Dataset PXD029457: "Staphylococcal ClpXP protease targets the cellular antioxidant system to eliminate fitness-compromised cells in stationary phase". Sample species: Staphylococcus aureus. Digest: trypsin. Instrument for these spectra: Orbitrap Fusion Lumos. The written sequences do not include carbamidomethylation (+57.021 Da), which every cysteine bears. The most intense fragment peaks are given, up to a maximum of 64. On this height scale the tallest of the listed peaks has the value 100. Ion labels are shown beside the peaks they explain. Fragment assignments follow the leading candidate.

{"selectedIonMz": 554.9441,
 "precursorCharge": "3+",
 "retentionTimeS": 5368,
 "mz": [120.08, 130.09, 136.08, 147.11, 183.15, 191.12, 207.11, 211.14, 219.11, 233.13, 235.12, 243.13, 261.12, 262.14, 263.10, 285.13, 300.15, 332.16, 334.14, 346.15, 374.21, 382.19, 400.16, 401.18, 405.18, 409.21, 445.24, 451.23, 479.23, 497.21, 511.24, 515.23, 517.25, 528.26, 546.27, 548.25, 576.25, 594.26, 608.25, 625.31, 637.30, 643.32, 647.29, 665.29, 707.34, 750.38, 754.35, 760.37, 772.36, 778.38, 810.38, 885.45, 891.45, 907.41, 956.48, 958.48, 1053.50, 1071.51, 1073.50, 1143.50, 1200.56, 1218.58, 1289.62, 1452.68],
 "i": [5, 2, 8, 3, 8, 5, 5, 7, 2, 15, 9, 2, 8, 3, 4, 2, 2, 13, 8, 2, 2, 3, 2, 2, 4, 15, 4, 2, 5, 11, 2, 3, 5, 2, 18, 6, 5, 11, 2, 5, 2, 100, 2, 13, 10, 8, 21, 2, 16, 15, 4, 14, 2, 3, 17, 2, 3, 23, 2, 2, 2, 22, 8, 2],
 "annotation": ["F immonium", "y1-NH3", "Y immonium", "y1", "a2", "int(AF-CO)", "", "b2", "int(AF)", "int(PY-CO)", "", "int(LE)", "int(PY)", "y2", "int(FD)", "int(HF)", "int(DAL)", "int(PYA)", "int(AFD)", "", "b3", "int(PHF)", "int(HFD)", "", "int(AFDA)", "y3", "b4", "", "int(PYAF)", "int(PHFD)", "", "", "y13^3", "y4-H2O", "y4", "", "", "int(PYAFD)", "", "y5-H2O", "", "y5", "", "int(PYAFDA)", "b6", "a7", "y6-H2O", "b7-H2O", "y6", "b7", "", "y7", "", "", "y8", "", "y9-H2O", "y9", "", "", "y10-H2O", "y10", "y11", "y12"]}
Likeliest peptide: LPYAFDALEPHFDK
Confidence in the match: near certain, 99%
Modified residues: none
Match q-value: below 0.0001
From protein: Superoxide dismutase [Mn/Fe] 1 (sodA, P0A0J1)
Observed mass: 1661.810 Da